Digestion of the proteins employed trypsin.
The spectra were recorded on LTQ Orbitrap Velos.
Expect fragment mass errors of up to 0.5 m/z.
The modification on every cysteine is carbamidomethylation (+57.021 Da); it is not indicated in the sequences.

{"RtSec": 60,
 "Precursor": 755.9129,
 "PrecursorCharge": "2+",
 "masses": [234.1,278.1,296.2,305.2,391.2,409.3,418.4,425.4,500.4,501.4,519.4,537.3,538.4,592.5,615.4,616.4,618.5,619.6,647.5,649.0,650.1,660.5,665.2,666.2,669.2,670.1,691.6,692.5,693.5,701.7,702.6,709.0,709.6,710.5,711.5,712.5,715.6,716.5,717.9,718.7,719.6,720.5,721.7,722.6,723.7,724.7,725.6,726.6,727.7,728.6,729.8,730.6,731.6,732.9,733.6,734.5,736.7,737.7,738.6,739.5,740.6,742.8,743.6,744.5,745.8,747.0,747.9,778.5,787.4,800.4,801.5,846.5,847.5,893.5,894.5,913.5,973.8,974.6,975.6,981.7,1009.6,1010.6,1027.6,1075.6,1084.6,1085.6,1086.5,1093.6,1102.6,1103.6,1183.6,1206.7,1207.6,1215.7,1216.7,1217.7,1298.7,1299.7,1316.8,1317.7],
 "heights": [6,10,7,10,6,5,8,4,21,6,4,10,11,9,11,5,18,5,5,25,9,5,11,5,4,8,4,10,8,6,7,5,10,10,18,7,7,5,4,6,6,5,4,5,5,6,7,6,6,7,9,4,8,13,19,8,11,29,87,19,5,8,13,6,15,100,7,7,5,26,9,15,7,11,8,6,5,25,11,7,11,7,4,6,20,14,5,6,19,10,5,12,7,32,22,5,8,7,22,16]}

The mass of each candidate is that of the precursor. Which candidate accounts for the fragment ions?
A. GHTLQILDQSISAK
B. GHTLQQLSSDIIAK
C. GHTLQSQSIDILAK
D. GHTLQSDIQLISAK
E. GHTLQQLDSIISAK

Select E (GHTLQQLDSIISAK). The matched b and y ions number 15 for A, 13 for B, 9 for C, 14 for D and 19 for E.

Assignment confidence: 99%
Annotation: 305.2 y3; 418.4 y4; 618.5 y6; 846.5 y8; 974.6 y9; 1102.6 y10; 1215.7 y11; 1316.8 y12; 296.2 b3; 409.3 b4; 537.3 b5; 665.2 b6; 778.5 b7; 893.5 b8; 1093.6 b10; 1206.7 b11; 1084.6 y10-H2O; 1298.7 y12-H2O; 278.1 b3-H2O; 391.2 b4-H2O; 519.4 b5-H2O; 1075.6 b10-H2O; 747.0 precursor-H2O²⁺; 619.6 y6+i; 666.2 b6+i; 847.5 y8+i; 975.6 y9+i; 1103.6 y10+i; 1207.6 b11+i; 1216.7 y11+i; 1317.7 y12+i